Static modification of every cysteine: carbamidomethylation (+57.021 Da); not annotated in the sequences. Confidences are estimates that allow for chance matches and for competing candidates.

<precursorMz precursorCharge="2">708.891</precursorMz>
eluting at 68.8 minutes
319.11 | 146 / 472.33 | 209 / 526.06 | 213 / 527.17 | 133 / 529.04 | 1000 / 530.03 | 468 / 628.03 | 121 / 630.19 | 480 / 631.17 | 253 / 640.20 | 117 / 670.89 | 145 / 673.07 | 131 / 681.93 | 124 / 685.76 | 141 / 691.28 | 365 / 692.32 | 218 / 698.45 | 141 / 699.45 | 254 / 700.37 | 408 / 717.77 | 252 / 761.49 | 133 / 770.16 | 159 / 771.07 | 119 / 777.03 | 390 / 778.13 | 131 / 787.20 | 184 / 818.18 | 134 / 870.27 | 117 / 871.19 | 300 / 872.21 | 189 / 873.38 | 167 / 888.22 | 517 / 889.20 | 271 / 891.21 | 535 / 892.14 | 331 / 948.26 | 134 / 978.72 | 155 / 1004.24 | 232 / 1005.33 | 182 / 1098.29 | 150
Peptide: ALEVLNFTPLN[Deamidated]GK
Estimated confidence: fairly high
Modified residues: deamidation on N11; Molecular formula: C65H105N15O20; Explained intensity: 64%; Backbone bonds with an ion: 7 of 12; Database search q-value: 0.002; Order not fixed by the main ion series: L2-V4, P9-L10, N11-K13
Fragment matches:
m/z 529.04: y5+
m/z 891.21: y8+
m/z 888.22: b8+
m/z 630.19: y6+
m/z 530.03: y5+ isotope
m/z 777.03: y7+
m/z 892.14: y8+ isotope
m/z 871.19: b8-NH3+
m/z 889.20: b8+ isotope
m/z 631.17: y6+ isotope
m/z 1004.24: y9+
m/z 526.06: b5+
m/z 872.21: b8-NH3+ isotope
m/z 787.20: b7+
m/z 1005.33: y9+ isotope
m/z 770.16: b7-NH3+
m/z 1098.29: b10+
m/z 673.07: y12++
m/z 778.13: y7+ isotope
m/z 640.20: b6+
m/z 870.27: b8-H2O+

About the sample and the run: Protein digestion was performed with trypsin. Fragmented by CID. Low-resolution MS/MS; allow 0.5 m/z on fragment masses.